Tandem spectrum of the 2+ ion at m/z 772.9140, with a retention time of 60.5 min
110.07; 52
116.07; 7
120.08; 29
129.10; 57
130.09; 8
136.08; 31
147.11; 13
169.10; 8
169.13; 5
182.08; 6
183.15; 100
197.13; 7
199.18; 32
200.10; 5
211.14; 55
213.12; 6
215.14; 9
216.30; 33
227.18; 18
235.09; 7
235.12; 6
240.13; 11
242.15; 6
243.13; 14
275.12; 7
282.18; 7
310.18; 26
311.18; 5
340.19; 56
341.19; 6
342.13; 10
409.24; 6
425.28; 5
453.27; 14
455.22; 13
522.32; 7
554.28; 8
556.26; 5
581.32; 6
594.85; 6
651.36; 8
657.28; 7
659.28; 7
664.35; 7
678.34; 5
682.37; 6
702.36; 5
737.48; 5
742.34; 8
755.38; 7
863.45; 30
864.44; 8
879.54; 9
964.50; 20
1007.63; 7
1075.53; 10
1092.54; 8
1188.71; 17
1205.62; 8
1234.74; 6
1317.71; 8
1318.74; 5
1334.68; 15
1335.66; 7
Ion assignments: y1 at 147.11; y2 at 310.18; y3 at 409.24; y4 at 522.32; y5 at 651.36; y7 at 863.45; y8 at 964.50; y9 at 1092.54; y10 at 1205.62; y11 at 1334.68; b2 at 211.14; b3 at 340.19; b4 at 453.27; b5 at 581.32; b6 at 682.37; y1-H2O at 129.10; y1-NH3 at 130.09; y9-NH3 at 1075.53; b6-H2O at 664.35; a2 at 183.15; a4 at 425.28; internal IE-CO at 215.14; internal LQ at 242.15; internal IE at 243.13; internal PDE at 342.13; internal PDELV at 554.28; immonium Y at 136.08
Interpretation: PIELQTPDELVYK
Probability correct: 0.99
Modifications: none
Precursor mass error: +0.0 ppm
Taxon: Hermetia illucens

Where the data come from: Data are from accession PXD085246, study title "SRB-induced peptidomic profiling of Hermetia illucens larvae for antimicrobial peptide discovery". This one is from Hermetia illucens. Whole larvae collected 24 h after injection were ground in liquid nitrogen and lysed in 8 M urea with protease inhibitor, sonicated and centrifuged; peptides were collected by ultrafiltration and analysed by EASY-nLC 1200 nanoLC-MS/MS on a Q Exactive HF-X. Conditions of this sample: material: whole larvae; time: fifth-instar larvae, 24 h after challenge; treatment: untreated control; extract: 8 M urea lysate, ultrafiltration filtrate (peptides). Protease digestion: not performed. Note that the data were acquired on Q Exactive HF-X with HCD fragmentation.